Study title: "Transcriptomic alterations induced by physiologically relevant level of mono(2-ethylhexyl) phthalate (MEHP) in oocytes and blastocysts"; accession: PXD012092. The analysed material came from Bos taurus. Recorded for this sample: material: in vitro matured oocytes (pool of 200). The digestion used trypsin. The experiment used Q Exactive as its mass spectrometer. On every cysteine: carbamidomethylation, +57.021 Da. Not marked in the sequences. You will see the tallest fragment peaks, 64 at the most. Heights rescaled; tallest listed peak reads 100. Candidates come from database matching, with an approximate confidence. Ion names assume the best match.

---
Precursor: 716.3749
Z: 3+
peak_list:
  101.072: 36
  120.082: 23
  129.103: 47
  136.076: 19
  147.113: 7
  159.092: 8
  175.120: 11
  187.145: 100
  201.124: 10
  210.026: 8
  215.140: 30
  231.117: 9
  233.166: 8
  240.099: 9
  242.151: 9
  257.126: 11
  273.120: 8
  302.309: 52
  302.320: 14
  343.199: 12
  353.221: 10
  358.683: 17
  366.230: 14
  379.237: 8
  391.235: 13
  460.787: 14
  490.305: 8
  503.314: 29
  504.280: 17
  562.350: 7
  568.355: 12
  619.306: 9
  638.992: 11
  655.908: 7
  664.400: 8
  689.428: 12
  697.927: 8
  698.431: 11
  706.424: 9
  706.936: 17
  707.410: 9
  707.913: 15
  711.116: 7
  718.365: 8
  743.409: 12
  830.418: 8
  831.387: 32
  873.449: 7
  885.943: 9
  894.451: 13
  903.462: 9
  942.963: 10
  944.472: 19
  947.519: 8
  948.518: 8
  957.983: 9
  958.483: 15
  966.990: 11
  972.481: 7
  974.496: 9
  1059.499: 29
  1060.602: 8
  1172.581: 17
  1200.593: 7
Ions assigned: y1+ = 175.120 | y4+ = 504.280 | y5+ = 619.306 | y6++ = 358.683 | y7+ = 831.387 | y8+ = 944.472 | y9+ = 1059.499 | y10+ = 1172.581 | y16++ = 966.990 | b2+ = 215.140 | b3+ = 343.199 | y15-NH3++ = 894.451 | y16-H2O++ = 957.983 | a2+ = 187.145 | TFKI internal = 490.305 | immonium Q = 101.072 | immonium F = 120.082 | y16-H2O++ 13C = 958.483
Likeliest peptide: TLQQQTFKIDIDPDETVR (99%)
Modifications: none
Theoretical neutral mass: 2146.0906 Da
Intensity explained: 42%
Cleavages seen: 10 of 17
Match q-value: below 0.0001
Order not fixed by the main ion series: T1-L2, Q4-K8, E15-V17